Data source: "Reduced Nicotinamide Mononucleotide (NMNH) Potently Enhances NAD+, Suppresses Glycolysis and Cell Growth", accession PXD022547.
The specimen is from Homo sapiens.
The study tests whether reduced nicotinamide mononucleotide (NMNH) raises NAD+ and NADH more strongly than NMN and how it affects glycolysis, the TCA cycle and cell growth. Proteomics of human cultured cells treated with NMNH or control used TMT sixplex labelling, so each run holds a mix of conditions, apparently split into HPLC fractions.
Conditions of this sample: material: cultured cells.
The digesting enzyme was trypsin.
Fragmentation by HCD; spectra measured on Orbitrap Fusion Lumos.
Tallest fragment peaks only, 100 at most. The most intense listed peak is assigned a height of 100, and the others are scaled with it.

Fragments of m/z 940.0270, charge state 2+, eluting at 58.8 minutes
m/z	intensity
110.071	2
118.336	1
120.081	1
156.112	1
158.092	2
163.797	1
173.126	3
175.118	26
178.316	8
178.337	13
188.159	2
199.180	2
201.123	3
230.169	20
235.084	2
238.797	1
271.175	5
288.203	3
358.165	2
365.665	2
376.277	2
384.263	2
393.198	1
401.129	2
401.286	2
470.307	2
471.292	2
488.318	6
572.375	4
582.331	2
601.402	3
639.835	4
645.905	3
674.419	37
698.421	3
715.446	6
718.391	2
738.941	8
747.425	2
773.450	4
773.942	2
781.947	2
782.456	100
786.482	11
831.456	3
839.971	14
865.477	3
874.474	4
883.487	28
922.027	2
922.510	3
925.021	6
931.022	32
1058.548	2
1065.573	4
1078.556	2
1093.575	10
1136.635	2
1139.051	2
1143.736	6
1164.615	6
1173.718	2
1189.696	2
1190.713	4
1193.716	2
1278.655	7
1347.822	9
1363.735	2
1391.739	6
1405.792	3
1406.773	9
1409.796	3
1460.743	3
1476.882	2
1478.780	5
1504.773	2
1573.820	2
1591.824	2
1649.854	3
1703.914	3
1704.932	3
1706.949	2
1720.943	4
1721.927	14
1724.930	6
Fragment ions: 120.081 -> imm F, 158.092 -> y1-NH3, 173.126 -> a2, 175.118 -> y1, 201.123 -> b2, 230.169 -> intact tag, 271.175 -> y2-NH3, 288.203 -> y2, 384.263 -> y3-NH3, 401.286 -> y3, 470.307 -> y4-H2O, 471.292 -> y4-NH3, 488.318 -> y4, 572.375 -> y8²⁺, 601.402 -> y5, 639.835 -> b10²⁺, 645.905 -> y9²⁺, 674.419 -> y10²⁺, 698.421 -> y6-NH3, 715.446 -> y6, 738.941 -> y11²⁺, 773.450 -> y12-H2O²⁺, 773.942 -> y12-NH3²⁺, 782.456 -> y12²⁺, 786.482 -> y7, 831.456 -> y13-NH3²⁺, 839.971 -> y13²⁺, 874.474 -> y14-H2O²⁺, 883.487 -> y14²⁺, 931.022 -> parent-H2O²⁺, 1065.573 -> a8, 1093.575 -> b8, 1143.736 -> y8, 1164.615 -> b9, 1278.655 -> b10, 1347.822 -> y10, 1363.735 -> a11, 1391.739 -> b11, 1460.743 -> b12-H2O, 1476.882 -> y11, 1478.780 -> b12, 1573.820 -> b13-H2O, 1704.932 -> b14
Matches:
- ISDSEGFK[TMT6plex]ANLSLLR (confidence 99%)
Molecular formula: C80[13C]4H140N21[15N]O26
Precursor error: -1.0 ppm
Cleavages seen: 14 of 14
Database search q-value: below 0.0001
Source protein: Splicing factor, proline- and glutamine-rich (SFPQ, P23246)
Position in protein: 272-286
Organism: Homo sapiens
Order not fixed by the main ion series: none